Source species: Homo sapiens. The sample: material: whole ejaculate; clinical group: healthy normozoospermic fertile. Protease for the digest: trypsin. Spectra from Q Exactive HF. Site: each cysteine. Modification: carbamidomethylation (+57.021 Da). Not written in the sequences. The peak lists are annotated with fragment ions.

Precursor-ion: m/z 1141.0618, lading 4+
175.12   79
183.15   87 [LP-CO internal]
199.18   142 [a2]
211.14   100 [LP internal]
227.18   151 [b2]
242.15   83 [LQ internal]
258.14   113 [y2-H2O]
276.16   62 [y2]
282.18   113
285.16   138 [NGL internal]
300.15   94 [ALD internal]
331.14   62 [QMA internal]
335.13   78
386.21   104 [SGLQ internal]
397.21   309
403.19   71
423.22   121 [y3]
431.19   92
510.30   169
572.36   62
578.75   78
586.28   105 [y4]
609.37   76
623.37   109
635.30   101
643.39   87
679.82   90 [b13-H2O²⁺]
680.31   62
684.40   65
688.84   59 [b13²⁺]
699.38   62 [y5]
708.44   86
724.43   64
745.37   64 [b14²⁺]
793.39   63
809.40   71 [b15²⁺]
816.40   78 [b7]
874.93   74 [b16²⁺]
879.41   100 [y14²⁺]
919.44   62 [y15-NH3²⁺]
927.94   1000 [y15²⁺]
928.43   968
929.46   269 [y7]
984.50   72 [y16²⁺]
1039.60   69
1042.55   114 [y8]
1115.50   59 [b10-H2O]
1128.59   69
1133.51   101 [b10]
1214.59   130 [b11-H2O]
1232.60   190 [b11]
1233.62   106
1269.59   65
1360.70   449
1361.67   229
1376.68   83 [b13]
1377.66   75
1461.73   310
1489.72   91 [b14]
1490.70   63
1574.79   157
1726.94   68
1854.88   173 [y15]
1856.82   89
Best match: LIMYSAHDTTVSGLQMALDVYNGLLPPYASCHLTELYFEK - good
Modified residues: only the fixed ones
Calculated mass: 4560.2055 Da
Share of listed intensity explained: 49%
Backbone bonds with an ion: 17 of 39
Observed mass: 4560.218 Da
Order not fixed by the main ion series: M3-H7, D8-T10, S12-G13, A17-L24, P27-H32, T34-E35, E39-K40